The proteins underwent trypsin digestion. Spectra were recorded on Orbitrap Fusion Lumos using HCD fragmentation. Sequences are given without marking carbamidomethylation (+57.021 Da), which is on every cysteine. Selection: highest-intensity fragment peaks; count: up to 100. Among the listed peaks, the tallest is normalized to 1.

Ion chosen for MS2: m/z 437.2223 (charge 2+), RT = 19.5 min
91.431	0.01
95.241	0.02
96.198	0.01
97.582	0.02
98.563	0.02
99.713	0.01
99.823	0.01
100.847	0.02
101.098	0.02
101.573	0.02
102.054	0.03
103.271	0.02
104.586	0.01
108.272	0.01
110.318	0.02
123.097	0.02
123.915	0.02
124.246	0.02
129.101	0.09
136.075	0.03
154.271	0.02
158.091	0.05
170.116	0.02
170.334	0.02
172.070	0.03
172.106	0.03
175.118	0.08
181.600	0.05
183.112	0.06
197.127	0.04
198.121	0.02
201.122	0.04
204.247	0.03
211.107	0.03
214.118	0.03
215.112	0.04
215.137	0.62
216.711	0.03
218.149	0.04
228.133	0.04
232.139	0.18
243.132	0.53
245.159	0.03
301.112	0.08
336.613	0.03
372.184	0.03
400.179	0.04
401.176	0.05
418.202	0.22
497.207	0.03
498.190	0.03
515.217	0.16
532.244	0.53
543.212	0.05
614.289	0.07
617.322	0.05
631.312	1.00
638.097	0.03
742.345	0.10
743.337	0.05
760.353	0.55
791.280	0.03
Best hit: IEVNGEGR (very high)
Formula: C35H60N12O14; Theoretical neutral mass: 872.4352 Da; Explained intensity: 78%; Cleavages seen: 6 of 7; Observed mass: 872.430 Da
Labelled peaks:
imm. E 102.05
y1-NH3 158.09
NG internal 172.07
y1 175.12
VN internal 214.12
y2-NH3 215.11
a2 215.14
y2 232.14
b2 243.13
NGE internal 301.11
EVNG internal 400.18
y4-NH3 401.18
y4 418.20
y5-NH3 515.22
y5 532.24
y6-NH3 614.29
y6 631.31
y7-H2O 742.35
y7 760.35